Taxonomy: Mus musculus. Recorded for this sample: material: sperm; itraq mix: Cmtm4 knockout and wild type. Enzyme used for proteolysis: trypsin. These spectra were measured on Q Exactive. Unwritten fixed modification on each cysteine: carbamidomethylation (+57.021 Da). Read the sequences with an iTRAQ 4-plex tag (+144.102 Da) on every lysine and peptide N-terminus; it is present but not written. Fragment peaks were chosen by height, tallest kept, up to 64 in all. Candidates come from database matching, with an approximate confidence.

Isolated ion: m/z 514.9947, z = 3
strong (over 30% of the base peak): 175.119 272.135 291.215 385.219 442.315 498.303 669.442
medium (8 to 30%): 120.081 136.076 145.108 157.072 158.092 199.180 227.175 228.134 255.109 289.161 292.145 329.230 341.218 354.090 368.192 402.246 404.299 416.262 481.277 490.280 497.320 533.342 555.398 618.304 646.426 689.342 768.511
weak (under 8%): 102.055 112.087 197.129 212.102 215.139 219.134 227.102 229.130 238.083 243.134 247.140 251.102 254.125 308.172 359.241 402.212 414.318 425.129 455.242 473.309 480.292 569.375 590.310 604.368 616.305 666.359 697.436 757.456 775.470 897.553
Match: IALLNVELELK
Conf.: 99%
Modified residues: only the fixed ones; Backbone bonds with an ion: 9 of 10; From protein: T-complex protein 1 subunit eta (Cct7, P80313); Organism: Mus musculus; Observed mass: 1541.962 Da
What each peak is: {"291.22": "y(1) +K", "404.30": "y(2) +L", "533.34": "y(3) +E", "646.43": "y(4) +L", "775.47": "y(5) +E", "329.23": "b(2) +IA", "442.32": "b(3) +L", "555.40": "b(4) +L", "669.44": "b(5) +N", "768.51": "b(6) +V", "897.55": "b(7) +E", "757.46": "y(5)-H2O", "414.32": "a(3)", "341.22": "internal LLN", "102.06": "Imm-E", "145.11": "cleaved tag"}